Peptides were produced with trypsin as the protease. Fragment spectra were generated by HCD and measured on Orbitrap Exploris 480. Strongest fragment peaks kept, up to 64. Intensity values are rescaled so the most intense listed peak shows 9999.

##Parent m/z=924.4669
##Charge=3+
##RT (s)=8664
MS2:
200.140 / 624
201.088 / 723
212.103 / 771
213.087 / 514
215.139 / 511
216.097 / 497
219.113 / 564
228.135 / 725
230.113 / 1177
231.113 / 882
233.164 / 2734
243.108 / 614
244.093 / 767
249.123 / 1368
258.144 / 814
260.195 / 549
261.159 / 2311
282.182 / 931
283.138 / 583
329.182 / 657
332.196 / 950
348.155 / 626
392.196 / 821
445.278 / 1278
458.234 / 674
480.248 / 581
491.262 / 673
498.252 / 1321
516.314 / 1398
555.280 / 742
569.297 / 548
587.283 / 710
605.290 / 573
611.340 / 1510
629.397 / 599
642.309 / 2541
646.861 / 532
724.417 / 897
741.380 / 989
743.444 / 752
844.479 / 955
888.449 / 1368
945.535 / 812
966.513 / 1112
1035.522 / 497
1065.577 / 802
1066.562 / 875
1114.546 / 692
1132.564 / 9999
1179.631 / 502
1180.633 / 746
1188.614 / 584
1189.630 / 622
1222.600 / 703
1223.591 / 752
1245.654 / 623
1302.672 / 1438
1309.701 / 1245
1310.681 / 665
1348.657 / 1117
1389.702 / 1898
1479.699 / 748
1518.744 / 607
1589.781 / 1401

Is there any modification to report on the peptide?
Yes. Reportable: carbamidomethylation on C15.

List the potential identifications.
PALTDILGGQVNLMC(cam)DQTTNIAGQLK
Match confidence: probable, 90%

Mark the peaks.
y2 260.195; y4 445.278; y5 516.314; y6 629.397; y7 743.444; y8 844.479; y9 945.535; y11 1188.614; y12 1348.657; y13 1479.699; b3 282.182; b5 498.252; b6 611.340; b7 724.417; b10 966.513; b11 1065.577; b12 1179.631; b5-18 480.248; internal-LGG 228.135; internal-GGQ 243.108; internal-TNI 329.182

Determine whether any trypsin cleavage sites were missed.
None.

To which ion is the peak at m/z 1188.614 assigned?
The peak at m/z 1188.614 belongs to y11, i.e. the last 11 residues (DQTTNIAGQLK), charge 1+.

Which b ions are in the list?
b3, b5, b6, b7, b10, b11 and b12.